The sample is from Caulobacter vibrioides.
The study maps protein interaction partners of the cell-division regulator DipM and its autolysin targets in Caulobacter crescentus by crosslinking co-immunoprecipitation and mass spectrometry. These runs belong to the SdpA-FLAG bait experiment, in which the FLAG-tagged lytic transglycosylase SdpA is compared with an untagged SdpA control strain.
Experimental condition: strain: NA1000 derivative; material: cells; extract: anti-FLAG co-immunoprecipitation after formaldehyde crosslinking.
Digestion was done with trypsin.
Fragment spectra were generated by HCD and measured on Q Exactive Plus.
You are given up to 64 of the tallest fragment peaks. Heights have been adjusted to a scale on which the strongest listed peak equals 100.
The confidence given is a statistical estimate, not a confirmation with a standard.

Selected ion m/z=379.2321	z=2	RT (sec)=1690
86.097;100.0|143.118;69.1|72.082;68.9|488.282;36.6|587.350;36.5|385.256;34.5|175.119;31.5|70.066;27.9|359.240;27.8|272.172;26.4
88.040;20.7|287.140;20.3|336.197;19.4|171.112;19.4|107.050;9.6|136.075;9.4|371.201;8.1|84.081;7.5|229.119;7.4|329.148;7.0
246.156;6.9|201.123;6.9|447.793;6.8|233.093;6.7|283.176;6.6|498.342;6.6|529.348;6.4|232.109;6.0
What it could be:
* LDGLLAR (speculative)
* LGDLLAR (speculative)
Different peptides fit this precursor.
Labelled peaks (top candidate): 86.10 -> immonium L/I | 175.12 -> y1 | 359.24 -> y3 | 88.04 -> immonium D | 229.12 -> b2 | 246.16 -> y2 | 201.12 -> a2 | 529.35 -> y5